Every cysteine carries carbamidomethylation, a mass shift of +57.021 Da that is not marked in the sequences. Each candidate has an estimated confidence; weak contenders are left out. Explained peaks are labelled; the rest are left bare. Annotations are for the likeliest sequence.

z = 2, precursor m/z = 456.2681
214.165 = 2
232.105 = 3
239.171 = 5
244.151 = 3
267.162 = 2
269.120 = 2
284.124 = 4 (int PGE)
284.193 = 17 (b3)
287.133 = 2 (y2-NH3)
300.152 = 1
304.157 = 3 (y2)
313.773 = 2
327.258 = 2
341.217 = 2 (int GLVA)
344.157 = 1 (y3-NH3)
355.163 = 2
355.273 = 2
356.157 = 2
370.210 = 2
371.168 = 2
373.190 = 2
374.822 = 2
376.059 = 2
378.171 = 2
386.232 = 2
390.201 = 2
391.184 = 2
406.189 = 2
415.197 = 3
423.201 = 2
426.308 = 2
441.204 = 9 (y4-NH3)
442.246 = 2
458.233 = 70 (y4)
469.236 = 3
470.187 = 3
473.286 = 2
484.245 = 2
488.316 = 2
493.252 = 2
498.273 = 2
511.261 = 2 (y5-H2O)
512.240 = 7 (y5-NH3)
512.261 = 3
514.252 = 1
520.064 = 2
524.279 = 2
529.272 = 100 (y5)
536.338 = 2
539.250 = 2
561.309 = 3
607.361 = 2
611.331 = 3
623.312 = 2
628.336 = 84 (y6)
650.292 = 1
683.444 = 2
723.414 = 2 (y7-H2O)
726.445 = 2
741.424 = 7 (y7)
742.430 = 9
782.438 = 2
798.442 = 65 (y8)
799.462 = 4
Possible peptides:
- LGLVAPGER (99%)
PTMs: none
Elemental formula: C40H70N12O12
Theoretical neutral mass: 910.5236 Da
Matched intensity: 77%
Termini: one end was not made by the enzyme

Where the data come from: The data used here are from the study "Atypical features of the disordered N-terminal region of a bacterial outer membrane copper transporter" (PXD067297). Sample source (organism): Caulobacter vibrioides NA1000. Enzyme: trypsin. For these measurements the instrument was timsTOF Pro.